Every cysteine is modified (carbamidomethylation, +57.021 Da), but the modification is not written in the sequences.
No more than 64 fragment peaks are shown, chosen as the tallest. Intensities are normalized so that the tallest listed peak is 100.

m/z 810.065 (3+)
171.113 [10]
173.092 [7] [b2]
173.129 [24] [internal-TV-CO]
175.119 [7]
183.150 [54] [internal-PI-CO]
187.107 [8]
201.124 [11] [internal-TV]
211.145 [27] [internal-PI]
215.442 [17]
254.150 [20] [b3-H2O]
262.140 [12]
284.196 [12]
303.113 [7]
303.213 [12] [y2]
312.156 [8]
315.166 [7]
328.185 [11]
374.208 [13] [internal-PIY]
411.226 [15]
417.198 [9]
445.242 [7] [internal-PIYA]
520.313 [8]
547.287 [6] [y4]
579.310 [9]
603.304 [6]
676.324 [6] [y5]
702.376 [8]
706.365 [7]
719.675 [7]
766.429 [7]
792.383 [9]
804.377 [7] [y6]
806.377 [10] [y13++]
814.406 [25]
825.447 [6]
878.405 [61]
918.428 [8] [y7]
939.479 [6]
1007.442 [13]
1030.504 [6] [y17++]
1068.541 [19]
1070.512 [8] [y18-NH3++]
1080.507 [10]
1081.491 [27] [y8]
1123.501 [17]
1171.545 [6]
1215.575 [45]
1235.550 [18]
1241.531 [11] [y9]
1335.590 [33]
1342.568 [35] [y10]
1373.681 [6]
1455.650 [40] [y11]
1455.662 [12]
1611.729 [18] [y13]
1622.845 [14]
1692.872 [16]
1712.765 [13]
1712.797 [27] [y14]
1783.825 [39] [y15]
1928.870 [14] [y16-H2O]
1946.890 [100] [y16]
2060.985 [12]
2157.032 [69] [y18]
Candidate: ATVPIYATGVLTCYNQEEDRK, very strong
Modified residues: only the fixed ones; Theoretical neutral mass: 2427.1740 Da; Protein: RAB11-binding protein RELCH homolog (relch, Q6P6Y1); Residues: 878-898; Measured neutral mass: 2427.173 Da; Order not shown by the fragments: A1-T2, G9-V10, E18-D19, R20-K21

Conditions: Sampled organism(s): Danio rerio. Sample conditions: material: regenerating mandible tissue. Proteins were digested with trypsin. The experiment used Q Exactive HF as its mass spectrometer. Fragments with a clear isotope pattern were recalculated as singly charged ions.